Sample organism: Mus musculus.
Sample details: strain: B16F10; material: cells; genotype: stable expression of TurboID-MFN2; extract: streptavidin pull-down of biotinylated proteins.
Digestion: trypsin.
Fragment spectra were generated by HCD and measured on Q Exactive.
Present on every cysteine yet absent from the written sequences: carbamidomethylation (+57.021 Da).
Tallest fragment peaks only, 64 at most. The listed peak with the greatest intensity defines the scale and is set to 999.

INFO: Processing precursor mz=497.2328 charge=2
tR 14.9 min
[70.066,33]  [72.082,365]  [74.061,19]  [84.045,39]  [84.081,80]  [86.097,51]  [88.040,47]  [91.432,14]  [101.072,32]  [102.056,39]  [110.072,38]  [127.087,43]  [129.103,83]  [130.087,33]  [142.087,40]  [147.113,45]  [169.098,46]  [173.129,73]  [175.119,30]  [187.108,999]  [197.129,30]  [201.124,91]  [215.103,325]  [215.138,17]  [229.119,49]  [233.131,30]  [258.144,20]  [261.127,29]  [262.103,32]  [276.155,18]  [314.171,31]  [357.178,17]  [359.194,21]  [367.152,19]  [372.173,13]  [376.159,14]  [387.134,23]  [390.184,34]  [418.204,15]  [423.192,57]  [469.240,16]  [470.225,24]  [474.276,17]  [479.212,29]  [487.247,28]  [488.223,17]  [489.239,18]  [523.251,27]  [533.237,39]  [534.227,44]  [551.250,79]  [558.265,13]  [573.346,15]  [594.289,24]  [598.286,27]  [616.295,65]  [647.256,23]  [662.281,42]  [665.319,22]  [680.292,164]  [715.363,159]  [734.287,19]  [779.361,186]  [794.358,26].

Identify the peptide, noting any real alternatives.
DVVEQM[Oxidation]EK
Conf.: 99%
Close rivals: none

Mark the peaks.
y(1) +K 147.11 | y(2) +E 276.16 | y(3) +M[Oxidation] 423.19 | y(4) +Q 551.25 | y(5) +E 680.29 | y(6) +V 779.36 | y(6)(2+) 390.18 | b(2) +DV 215.10 | b(3) +V 314.17 | y(1)-H2O 129.10 | y(1)-NH3 130.09 | y(2)-H2O 258.14 | y(3)-CH4SO 359.19 | y(4)-H2O 533.24 | y(4)-NH3 534.23 | y(5)-CH4SO 616.30 | y(5)-H2O 662.28 | y(6)-CH4SO 715.36 | a(1) 88.04 | a(2) 187.11 | parent-H2O(2+) 488.22 | internal VE-CO 201.12 | internal VE 229.12 | internal VEQ 357.18 | Imm-V 72.08 | Imm-E-H2O 84.05 | Imm-K-NH3 84.08 | Imm-Q 101.07 | Imm-E 102.06